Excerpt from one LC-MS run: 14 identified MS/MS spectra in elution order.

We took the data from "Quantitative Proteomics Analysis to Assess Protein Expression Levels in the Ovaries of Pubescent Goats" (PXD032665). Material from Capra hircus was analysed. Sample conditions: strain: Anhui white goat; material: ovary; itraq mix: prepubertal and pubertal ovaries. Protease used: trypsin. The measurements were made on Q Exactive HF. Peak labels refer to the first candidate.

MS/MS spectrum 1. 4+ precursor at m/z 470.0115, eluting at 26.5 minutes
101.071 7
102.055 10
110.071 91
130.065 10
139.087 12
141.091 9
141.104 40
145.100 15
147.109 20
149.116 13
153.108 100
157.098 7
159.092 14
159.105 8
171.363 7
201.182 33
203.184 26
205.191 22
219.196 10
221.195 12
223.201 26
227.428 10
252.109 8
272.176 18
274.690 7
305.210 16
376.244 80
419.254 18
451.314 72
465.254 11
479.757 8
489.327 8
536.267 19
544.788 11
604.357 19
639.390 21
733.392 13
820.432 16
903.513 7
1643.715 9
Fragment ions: y1 at 451.314 | b1 at 376.244 | b2 at 489.327 | b3 at 604.357 | b4 at 733.392 | b5 at 820.432 | b7^2 at 536.267 | y5-NH3 at 903.513 | imm Q at 101.071 | imm E at 102.055 | imm H at 110.071 | intact tag at 305.210
Putative IDs:
- [iTRAQ8plex]-ALDESHNQNLK[iTRAQ8plex] (99%)
Modified residues: an iTRAQ 8-plex tag on the N-terminus and an iTRAQ 8-plex tag on K11
Theoretical neutral mass: 1876.0264 Da
Error: -5.1 ppm
Order not shown by the fragments: H6-N7, Q8-L10

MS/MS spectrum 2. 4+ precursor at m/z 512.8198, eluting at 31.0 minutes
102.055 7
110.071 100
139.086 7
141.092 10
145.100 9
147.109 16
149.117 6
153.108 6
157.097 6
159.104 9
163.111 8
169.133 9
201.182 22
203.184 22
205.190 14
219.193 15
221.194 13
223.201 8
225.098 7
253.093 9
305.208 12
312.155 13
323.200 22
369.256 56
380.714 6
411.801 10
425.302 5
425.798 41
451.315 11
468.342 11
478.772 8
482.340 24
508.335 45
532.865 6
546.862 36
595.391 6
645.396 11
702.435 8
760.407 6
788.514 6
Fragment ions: y1 at 451.315 | y2 at 508.335 | y3 at 645.396 | y3^2 at 323.200 | y4^2 at 380.714 | y6^2 at 478.772 | b1^2 at 369.256 | b2^2 at 425.798 | b3^2 at 482.340 | b4^2 at 546.862 | b5^2 at 595.391 | b7^2 at 702.435 | int DH-CO at 225.098 | int DH at 253.093 | int PVD at 312.155 | imm E at 102.055 | imm H at 110.071 | intact tag at 305.208
Putative IDs:
- [iTRAQ8plex]-K[iTRAQ8plex]LLEPVDHGK[iTRAQ8plex] (99%)
Modified residues: an iTRAQ 8-plex tag on the N-terminus, an iTRAQ 8-plex tag on K1 and an iTRAQ 8-plex tag on K10
Theoretical neutral mass: 2047.2558 Da
Error: -2.8 ppm
Order not shown by the fragments: none

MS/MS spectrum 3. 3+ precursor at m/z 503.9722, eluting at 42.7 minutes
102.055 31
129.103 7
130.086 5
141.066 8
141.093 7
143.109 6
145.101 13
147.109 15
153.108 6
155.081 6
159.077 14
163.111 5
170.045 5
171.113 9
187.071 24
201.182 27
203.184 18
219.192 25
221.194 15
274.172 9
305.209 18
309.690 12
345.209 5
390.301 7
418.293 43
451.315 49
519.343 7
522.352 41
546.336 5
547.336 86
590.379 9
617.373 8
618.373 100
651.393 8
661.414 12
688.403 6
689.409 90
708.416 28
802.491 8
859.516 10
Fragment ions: y1 at 451.315 | y2 at 522.352 | y3 at 651.393 | y4 at 708.416 | b1 at 418.293 | b2 at 547.336 | b3 at 618.373 | b4 at 689.409 | b5 at 802.491 | b6 at 859.516 | a1 at 390.301 | a2 at 519.343 | a3 at 590.379 | a4 at 661.414 | int GE-CO at 159.077 | int LG at 171.113 | int GE at 187.071 | imm E at 102.055 | intact tag at 305.209
Putative IDs:
- [iTRAQ8plex]-LEAALGEAK[iTRAQ8plex] (99%)
Modified residues: an iTRAQ 8-plex tag on the N-terminus and an iTRAQ 8-plex tag on K9
Theoretical neutral mass: 1508.9024 Da
Error: -5.0 ppm
Order not shown by the fragments: none

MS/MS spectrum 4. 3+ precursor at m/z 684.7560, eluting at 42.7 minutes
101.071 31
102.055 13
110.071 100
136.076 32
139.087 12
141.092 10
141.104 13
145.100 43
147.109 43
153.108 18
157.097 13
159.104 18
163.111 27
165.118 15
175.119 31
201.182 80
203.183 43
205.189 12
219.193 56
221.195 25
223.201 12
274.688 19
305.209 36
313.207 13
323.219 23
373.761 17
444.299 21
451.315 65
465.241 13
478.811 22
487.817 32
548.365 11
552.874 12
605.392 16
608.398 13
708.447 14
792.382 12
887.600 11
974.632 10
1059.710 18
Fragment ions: y1 at 451.315 | y4 at 708.447 | b5 at 887.600 | b5^2 at 444.299 | b6 at 974.632 | b6^2 at 487.817 | b8^2 at 608.398 | b6-H2O^2 at 478.811 | imm Q at 101.071 | imm E at 102.055 | intact tag at 305.209
Putative IDs:
- [iTRAQ8plex]-RLTVLSLQESGLK[iTRAQ8plex] (90%)
Modified residues: an iTRAQ 8-plex tag on the N-terminus and an iTRAQ 8-plex tag on K13
Theoretical neutral mass: 2051.2564 Da
Error: -5.0 ppm
Order not shown by the fragments: R1-L5, L7-Q8, S10-L12

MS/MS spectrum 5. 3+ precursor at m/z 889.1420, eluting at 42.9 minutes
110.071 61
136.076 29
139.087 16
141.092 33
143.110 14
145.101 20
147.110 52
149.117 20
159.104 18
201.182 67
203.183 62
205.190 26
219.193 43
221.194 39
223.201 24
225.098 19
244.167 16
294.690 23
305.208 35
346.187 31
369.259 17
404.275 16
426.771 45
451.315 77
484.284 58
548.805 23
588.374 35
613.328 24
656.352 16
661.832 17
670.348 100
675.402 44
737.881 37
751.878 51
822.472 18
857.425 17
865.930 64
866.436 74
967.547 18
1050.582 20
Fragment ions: y1 at 451.315 | y2 at 588.374 | y2^2 at 294.690 | y3 at 675.402 | y4 at 822.472 | y6 at 1050.582 | b1^2 at 369.259 | b2^2 at 426.771 | b3^2 at 484.284 | b4^2 at 548.805 | b5^2 at 613.328 | b6^2 at 670.348 | b7^2 at 751.878 | b9^2 at 865.930 | b6-NH3^2 at 661.832 | b9-NH3^2 at 857.425 | int SH at 225.098 | imm H at 110.071 | imm Y at 136.076 | intact tag at 305.208 | b9^2 isotope at 866.436
Putative IDs:
- [iTRAQ8plex]-K[iTRAQ8plex]DDEENYLDLFSHK[iTRAQ8plex] (99%)
Modified residues: an iTRAQ 8-plex tag on the N-terminus, an iTRAQ 8-plex tag on K1 and an iTRAQ 8-plex tag on K14
Theoretical neutral mass: 2664.4163 Da
Error: -4.6 ppm
Order not shown by the fragments: none

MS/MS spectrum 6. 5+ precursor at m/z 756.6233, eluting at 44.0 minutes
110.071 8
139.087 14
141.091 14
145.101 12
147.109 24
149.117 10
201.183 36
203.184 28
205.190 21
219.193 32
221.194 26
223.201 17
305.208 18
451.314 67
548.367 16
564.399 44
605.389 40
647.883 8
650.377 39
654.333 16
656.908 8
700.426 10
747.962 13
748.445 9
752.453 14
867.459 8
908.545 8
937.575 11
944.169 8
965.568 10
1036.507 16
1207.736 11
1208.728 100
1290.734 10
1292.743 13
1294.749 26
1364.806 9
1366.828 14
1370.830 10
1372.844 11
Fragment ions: y1 at 451.314 | y2 at 564.399 | b3 at 654.333 | b6^2 at 650.377 | b13^2 at 1036.507 | b18^3 at 944.169 | intact tag at 305.208
Putative IDs:
- [iTRAQ8plex]-SFDVNK[iTRAQ8plex]PGC[Carbamidomethyl]EVDDLK[iTRAQ8plex]GGVAGGSILK[iTRAQ8plex] (90%)
Modified residues: an iTRAQ 8-plex tag on the N-terminus, an iTRAQ 8-plex tag on K6, carbamidomethylation on C9, an iTRAQ 8-plex tag on K15 and an iTRAQ 8-plex tag on K25
Theoretical neutral mass: 3778.1010 Da
Error: -5.5 ppm
Taxon: Capra hircus
Order not shown by the fragments: S1-D3, V4-K6, P7-D13, L14-V18, A19-I23

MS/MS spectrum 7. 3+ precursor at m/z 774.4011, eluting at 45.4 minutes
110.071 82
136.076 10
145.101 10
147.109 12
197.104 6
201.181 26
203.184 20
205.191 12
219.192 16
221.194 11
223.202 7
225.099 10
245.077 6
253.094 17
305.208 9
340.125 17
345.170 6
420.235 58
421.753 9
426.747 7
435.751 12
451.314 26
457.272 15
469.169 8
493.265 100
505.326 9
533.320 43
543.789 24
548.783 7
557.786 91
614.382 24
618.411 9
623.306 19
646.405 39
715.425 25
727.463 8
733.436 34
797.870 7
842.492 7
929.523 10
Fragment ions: y1 at 451.314 | y2 at 614.382 | y3 at 727.463 | y4 at 842.492 | y4^2 at 421.753 | y5 at 929.523 | b1 at 420.235 | b2 at 533.320 | b3 at 646.405 | b4 at 733.436 | b5^2 at 435.751 | b6^2 at 493.265 | b7^2 at 557.786 | b8^2 at 623.306 | b11^2 at 797.870 | b4-H2O at 715.425 | b5-H2O^2 at 426.747 | b7-H2O^2 at 548.783 | a2 at 505.326 | a3 at 618.411 | int SH-CO at 197.104 | int SH at 225.099 | int DE at 245.077 | int HD at 253.094 | int SHD at 340.125 | int SHDE at 469.169 | imm H at 110.071 | imm Y at 136.076
Putative IDs:
- [iTRAQ8plex]-DLISHDEMFSDIYK[iTRAQ8plex] (99%)
Modified residues: an iTRAQ 8-plex tag on the N-terminus and an iTRAQ 8-plex tag on K14
Theoretical neutral mass: 2320.1871 Da
Error: -2.4 ppm
Order not shown by the fragments: none

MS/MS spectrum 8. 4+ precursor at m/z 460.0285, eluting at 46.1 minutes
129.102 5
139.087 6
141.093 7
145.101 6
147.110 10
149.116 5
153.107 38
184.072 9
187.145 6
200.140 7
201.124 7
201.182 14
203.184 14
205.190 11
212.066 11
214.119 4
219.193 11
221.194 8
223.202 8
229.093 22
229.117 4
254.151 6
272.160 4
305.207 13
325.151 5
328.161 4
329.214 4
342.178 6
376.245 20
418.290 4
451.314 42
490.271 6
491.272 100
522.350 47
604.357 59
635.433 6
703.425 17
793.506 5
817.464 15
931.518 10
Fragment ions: y1 at 451.314 | y2 at 522.350 | y3 at 635.433 | y5 at 793.506 | b1 at 376.245 | b2 at 491.272 | b3 at 604.357 | b4 at 703.425 | b5 at 817.464 | b6 at 931.518 | int VN at 214.119 | int NN at 229.093 | int DL at 229.117 | int LGT at 272.160 | int VNN at 328.161 | intact tag at 305.207
Putative IDs:
- [iTRAQ8plex]-ADLVNNLGTIAK[iTRAQ8plex] (99%)
Modified residues: an iTRAQ 8-plex tag on the N-terminus and an iTRAQ 8-plex tag on K12
Theoretical neutral mass: 1836.0930 Da
Error: -4.4 ppm
Order not shown by the fragments: G8-T9

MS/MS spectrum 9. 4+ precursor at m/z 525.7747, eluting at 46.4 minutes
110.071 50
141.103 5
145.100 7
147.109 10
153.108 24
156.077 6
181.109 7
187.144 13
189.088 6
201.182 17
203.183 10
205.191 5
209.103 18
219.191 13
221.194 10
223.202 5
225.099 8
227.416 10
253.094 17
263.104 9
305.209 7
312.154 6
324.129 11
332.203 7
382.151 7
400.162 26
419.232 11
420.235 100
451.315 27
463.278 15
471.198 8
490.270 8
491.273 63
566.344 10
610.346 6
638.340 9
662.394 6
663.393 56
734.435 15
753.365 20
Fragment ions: y1 at 451.315 | y2 at 566.344 | y3 at 663.393 | y3^2 at 332.203 | y4 at 734.435 | b1 at 420.235 | b2 at 491.273 | b3 at 638.340 | b4 at 753.365 | a2 at 463.278 | a3 at 610.346 | int HA at 209.103 | int DH at 253.094 | int DHA at 324.129 | int FDHA at 471.198 | imm H at 110.071 | intact tag at 305.209
Putative IDs:
- [iTRAQ8plex]-DAFDTLFDHAPDK[iTRAQ8plex] (99%)
Modified residues: an iTRAQ 8-plex tag on the N-terminus and an iTRAQ 8-plex tag on K13
Theoretical neutral mass: 2099.0785 Da
Error: -4.2 ppm
Order not shown by the fragments: T5-H9

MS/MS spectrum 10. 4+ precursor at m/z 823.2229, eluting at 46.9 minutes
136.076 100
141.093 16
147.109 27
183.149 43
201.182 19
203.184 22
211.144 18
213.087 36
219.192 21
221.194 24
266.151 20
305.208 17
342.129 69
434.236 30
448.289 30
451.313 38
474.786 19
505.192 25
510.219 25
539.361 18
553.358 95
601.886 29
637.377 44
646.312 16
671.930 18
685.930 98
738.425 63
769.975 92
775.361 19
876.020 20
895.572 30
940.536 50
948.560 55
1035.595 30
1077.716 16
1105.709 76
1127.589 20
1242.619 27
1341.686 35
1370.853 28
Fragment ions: y1 at 451.313 | y3 at 637.377 | y4 at 738.425 | y6 at 948.560 | y6^2 at 474.786 | y7 at 1035.595 | b3 at 895.572 | b3^2 at 448.289 | b5 at 1105.709 | b5^2 at 553.358 | b6^2 at 601.886 | b8 at 1370.853 | b8^2 at 685.930 | b10^2 at 769.975 | b12^2 at 876.020 | b13^2 at 940.536 | a5 at 1077.716 | int PL-CO at 183.149 | int PL at 211.144 | int PD at 213.087 | int PPA at 266.151 | int PDE at 342.129 | int PPAPA at 434.236 | int PDEY at 505.192 | int PAPDE at 510.219 | imm Y at 136.076 | intact tag at 305.208
Putative IDs:
- [iTRAQ8plex]-ASK[iTRAQ8plex]PLPPAPAPDEYLVSPITGEK[iTRAQ8plex] (99%)
Modified residues: an iTRAQ 8-plex tag on the N-terminus, an iTRAQ 8-plex tag on K3 and an iTRAQ 8-plex tag on K23
Theoretical neutral mass: 3288.8738 Da
Error: -3.4 ppm
Taxon: Capra hircus
Order not shown by the fragments: A1-K3, P4-L5, P7-A8, P9-A10, P11-D12, Y14-V16, P18-I19, G21-E22

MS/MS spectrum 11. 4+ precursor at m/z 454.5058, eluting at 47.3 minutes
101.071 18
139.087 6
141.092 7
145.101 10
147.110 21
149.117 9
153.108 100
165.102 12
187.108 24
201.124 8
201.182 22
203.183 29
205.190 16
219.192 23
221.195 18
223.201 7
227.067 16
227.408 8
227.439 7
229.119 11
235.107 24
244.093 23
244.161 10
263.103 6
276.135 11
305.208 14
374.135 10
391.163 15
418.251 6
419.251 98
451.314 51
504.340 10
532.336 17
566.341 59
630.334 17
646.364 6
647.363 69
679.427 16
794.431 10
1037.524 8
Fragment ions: y1 at 451.314 | y2 at 566.341 | y3 at 679.427 | b1 at 419.251 | b2 at 532.336 | b3 at 647.363 | b4 at 794.431 | b6 at 1037.524 | b3-NH3 at 630.334 | a2 at 504.340 | int DF-CO at 235.107 | int QD at 244.093 | int DF at 263.103 | int FQ at 276.135 | imm Q at 101.071
Putative IDs:
- [iTRAQ8plex]-NLDFQDVLDK[iTRAQ8plex] (99%)
Modified residues: an iTRAQ 8-plex tag on the N-terminus and an iTRAQ 8-plex tag on K10
Theoretical neutral mass: 1814.0035 Da
Error: -5.2 ppm
Taxon: Capra hircus
Order not shown by the fragments: Q5-D6

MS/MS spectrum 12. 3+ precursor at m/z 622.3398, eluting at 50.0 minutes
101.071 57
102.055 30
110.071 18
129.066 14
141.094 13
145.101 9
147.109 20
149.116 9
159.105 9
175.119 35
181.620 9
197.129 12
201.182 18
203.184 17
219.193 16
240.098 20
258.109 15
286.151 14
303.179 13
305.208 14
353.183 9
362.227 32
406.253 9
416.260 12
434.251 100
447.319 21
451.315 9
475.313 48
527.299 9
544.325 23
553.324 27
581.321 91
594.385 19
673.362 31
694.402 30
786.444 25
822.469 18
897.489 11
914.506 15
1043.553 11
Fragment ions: y1 at 175.119 | y2 at 303.179 | y3 at 416.260 | y4 at 544.325 | y5 at 673.362 | y6 at 786.444 | y7 at 914.506 | y8 at 1043.553 | b1 at 434.251 | b2 at 581.321 | b3 at 694.402 | b4 at 822.469 | y2-NH3 at 286.151 | y4-NH3 at 527.299 | y7-NH3 at 897.489 | a1 at 406.253 | a2 at 553.324 | int QE-H2O at 240.098 | int QE at 258.109 | imm Q at 101.071 | imm E at 102.055
Putative IDs:
- [iTRAQ8plex]-EFLQEQLEQLQR (99%)
Modified residues: an iTRAQ 8-plex tag on the N-terminus
Theoretical neutral mass: 1863.9997 Da
Error: -1.2 ppm
Taxon: Capra hircus
Order not shown by the fragments: none

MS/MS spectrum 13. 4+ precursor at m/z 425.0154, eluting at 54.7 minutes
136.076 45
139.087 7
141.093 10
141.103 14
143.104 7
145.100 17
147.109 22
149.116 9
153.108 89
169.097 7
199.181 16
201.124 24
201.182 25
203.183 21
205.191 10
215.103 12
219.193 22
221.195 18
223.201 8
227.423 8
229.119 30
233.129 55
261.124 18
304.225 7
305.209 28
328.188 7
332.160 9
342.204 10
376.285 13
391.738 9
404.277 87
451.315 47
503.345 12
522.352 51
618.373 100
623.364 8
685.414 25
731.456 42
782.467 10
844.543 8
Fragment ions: y1 at 451.315 | y2 at 522.352 | y3 at 685.414 | y4 at 782.467 | y4^2 at 391.738 | b1 at 404.277 | b2 at 503.345 | b3 at 618.373 | b4 at 731.456 | b5 at 844.543 | a1 at 376.285 | int AP-CO at 141.103 | int AP at 169.097 | int DL-CO at 201.124 | int VD at 215.103 | int DL at 229.119 | int PY-CO at 233.129 | int PY at 261.124 | int APY at 332.160 | imm Y at 136.076 | intact tag at 305.209
Putative IDs:
- [iTRAQ8plex]-VVDLLAPYAK[iTRAQ8plex] (99%)
Modified residues: an iTRAQ 8-plex tag on the N-terminus and an iTRAQ 8-plex tag on K10
Theoretical neutral mass: 1696.0385 Da
Error: -3.5 ppm
Taxon: Capra hircus
Order not shown by the fragments: none

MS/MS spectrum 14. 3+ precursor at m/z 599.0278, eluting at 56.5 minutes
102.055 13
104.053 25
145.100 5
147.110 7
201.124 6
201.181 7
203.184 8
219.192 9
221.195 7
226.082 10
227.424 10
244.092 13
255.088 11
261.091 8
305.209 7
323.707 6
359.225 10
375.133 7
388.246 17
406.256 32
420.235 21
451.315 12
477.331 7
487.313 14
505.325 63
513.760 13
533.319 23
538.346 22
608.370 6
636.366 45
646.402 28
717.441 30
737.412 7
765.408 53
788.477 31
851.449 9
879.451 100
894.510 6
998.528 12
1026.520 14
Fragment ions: y1 at 451.315 | y2 at 538.346 | y6 at 894.510 | b1 at 420.235 | b2 at 533.319 | b3 at 646.402 | b4 at 717.441 | b5 at 788.477 | a2 at 505.325 | int GAD at 244.092 | intact tag at 305.209
Putative IDs:
- [iTRAQ8plex]-DILAAIGADLSK[iTRAQ8plex] (99%)
Modified residues: an iTRAQ 8-plex tag on the N-terminus and an iTRAQ 8-plex tag on K12
Theoretical neutral mass: 1794.0712 Da
Error: -5.4 ppm
Taxon: Capra hircus
Order not shown by the fragments: G7-L10